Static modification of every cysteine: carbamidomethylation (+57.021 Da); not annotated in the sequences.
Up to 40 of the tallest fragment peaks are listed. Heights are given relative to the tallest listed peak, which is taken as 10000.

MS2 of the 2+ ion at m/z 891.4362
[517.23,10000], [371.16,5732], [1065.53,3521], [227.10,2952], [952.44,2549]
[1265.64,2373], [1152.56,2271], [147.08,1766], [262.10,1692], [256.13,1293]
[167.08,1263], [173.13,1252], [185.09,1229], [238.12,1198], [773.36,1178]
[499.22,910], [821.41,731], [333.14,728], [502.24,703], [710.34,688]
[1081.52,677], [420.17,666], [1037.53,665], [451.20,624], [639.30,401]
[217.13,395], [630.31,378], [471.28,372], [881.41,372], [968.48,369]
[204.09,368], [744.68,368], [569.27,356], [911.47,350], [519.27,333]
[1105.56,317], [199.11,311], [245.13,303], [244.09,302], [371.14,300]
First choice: TVPFWAHAGNAIPSADQ (fairly high, 90%)
Modified residues: none
Calculated monoisotopic mass: 1780.8533 Da
Precursor mass error: +2.6 ppm
Protein match: Protein ERGIC-53 (Lman1, Q9D0F3)
Protein's organism: Mus musculus
Residues whose order the peaks leave open: T1-N10
Labelled peaks: 147.08 [y1+], 262.10 [y2+], 333.14 [y3+], 420.17 [y4+], 517.23 [y5+], 630.31 [y6+], 1081.52 [b10+], 1152.56 [b11+], 1265.64 [b12+], 244.09 [y2-H2O+], 499.22 [y5-H2O+], 821.41 [b7-H2O+], 173.13 [a2+], 167.08 [internal PS-H2O], 185.09 [internal PS], 217.13 [internal PF-CO], 238.12 [internal PSA-H2O], 245.13 [internal PF], 256.13 [internal PSA], 371.16 [internal PSAD], 502.24 [internal PFWA], 639.30 [internal PFWAH], 710.34 [internal PFWAHA]

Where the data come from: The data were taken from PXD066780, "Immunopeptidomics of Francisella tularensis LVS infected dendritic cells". The experiment did not involve protease digestion of the sample. Mass spectrometer: Q Exactive.